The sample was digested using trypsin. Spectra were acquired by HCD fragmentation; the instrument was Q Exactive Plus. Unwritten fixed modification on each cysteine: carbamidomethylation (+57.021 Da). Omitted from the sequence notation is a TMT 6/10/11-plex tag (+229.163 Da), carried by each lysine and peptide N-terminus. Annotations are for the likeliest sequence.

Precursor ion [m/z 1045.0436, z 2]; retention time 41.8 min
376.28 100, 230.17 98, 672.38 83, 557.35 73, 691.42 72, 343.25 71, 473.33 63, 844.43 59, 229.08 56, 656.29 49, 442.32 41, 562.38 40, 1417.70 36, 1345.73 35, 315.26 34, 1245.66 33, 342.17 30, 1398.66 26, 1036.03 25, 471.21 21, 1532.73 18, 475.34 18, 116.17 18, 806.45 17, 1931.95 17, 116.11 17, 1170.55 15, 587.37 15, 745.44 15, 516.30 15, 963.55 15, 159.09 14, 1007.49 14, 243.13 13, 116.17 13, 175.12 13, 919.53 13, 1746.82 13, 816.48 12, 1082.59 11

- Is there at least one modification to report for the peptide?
  No modifications to list.

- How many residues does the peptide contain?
  Peptide length = 14 residues.

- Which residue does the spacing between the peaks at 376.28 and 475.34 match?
  Delta = 99.06; match: valine (V) (residue mass 99.07).

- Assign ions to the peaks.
  376.28 (y(1)); 475.34 (y(2)); 562.38 (y(3)); 691.42 (y(4)); 806.45 (y(5)); 919.53 (y(6)); 1082.59 (y(7)); 1245.66 (y(8)); 1417.70 (y(10)); 1532.73 (y(11)); 1746.82 (y(13)); 343.25 (b(1)); 442.32 (b(2)); 557.35 (b(3)); 672.38 (b(4)); 844.43 (b(6)); 1007.49 (b(7)); 1170.55 (b(8)); 1398.66 (b(10)); 315.26 (a(1)); 1036.03 (precursor-H2O²⁺); 230.17 (tag ion)

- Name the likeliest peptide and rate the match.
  {"IVDDGDYYLDESVK": "confident"}

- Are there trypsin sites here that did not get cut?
  No missed sites.

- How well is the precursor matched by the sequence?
  Referenced to the computed m/z of 1045.0407, the error is +2.8 ppm.